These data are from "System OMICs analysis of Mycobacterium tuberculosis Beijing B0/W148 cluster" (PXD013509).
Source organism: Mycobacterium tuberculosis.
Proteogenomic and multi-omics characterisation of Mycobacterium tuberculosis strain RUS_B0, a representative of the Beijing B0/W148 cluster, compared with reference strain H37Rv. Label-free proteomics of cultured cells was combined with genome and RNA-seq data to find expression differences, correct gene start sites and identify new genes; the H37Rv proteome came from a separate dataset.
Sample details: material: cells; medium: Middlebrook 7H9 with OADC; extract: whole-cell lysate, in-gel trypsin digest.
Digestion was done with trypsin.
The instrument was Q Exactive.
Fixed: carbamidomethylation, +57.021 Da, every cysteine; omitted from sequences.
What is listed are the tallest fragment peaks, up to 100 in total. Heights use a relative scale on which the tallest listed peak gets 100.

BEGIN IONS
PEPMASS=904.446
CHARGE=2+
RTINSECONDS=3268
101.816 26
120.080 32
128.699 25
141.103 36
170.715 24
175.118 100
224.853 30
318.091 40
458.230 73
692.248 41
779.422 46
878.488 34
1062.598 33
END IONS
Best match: AESDDLDALVAHLPADR [90%]
Mods: none
Theoretical neutral mass: 1806.8748 Da
Explained intensity: 60%
Protein: Uncharacterized protein Rv0036c (Rv0036c, P9WM91)
Residues: 13-29
Species: Mycobacterium tuberculosis
Stretches of unproven order: A1-D7, A8-L9, A11-L13, P14-D16
Annotated peaks: y1 = 175.118; internal SDD = 318.091; y4 = 458.230; y7 = 779.422; y8 = 878.488; y10 = 1062.598